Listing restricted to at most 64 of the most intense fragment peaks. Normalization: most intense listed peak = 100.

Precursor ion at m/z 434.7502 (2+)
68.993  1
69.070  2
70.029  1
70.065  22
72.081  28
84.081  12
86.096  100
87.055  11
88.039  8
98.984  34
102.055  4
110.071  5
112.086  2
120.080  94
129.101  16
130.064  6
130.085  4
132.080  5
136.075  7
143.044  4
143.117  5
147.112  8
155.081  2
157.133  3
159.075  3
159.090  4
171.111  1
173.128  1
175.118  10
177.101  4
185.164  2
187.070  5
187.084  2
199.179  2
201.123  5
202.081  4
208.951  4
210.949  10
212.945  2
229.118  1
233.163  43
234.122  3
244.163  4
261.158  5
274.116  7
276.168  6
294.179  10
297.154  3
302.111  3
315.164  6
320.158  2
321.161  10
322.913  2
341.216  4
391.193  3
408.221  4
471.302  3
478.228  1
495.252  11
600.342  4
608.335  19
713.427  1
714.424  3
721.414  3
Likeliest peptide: FILSNFK
Confidence: 99%
Not ruled out: none in contention
Monoisotopic mass: 867.4854 Da
Matched intensity: 62%
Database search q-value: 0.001
Protein match: Polynucleotide adenylyltransferase (PHATRDRAFT_49177, B7G9R1)
Protein positions: 658-664
Species: Phaeodactylum tricornutum
Residues the ladder does not order: none
Interpreted peaks:
68.993  1 unassigned
69.070  2 unassigned
70.029  1 unassigned
70.065  22 unassigned
72.081  28 unassigned
84.081  12 imm(K-NH3)
86.096  100 imm(L/I)
87.055  11 imm(N)
88.039  8 unassigned
98.984  34 unassigned
102.055  4 unassigned
110.071  5 unassigned
112.086  2 unassigned
120.080  94 imm(F)
129.101  16 y1-H2O
130.064  6 unassigned
130.085  4 y1-NH3
132.080  5 unassigned
136.075  7 unassigned
143.044  4 unassigned
143.117  5 unassigned
147.112  8 y1
155.081  2 unassigned
157.133  3 unassigned
159.075  3 unassigned
159.090  4 unassigned
171.111  1 unassigned
173.128  1 internal LS-CO
175.118  10 unassigned
177.101  4 unassigned
185.164  2 unassigned
187.070  5 unassigned
187.084  2 unassigned
199.179  2 unassigned
201.123  5 internal LS
202.081  4 internal SN
208.951  4 unassigned
210.949  10 unassigned
212.945  2 unassigned
229.118  1 unassigned
233.163  43 a2
234.122  3 unassigned
244.163  4 unassigned
261.158  5 b2
274.116  7 unassigned
276.168  6 y2-H2O
294.179  10 y2
297.154  3 internal LSN-H2O
302.111  3 unassigned
315.164  6 internal LSN
320.158  2 unassigned
321.161  10 unassigned
322.913  2 unassigned
341.216  4 unassigned
391.193  3 y3-NH3
408.221  4 y3
471.302  3 unassigned
478.228  1 y4-NH3
495.252  11 y4
600.342  4 unassigned
608.335  19 y5
713.427  1 unassigned
714.424  3 unassigned
721.414  3 y6

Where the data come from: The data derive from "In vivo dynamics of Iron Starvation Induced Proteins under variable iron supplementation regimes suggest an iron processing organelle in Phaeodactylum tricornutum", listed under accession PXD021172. Source species: Phaeodactylum tricornutum. Sample conditions: material: cells. The protease here was trypsin. Instrument used: Q Exactive Plus.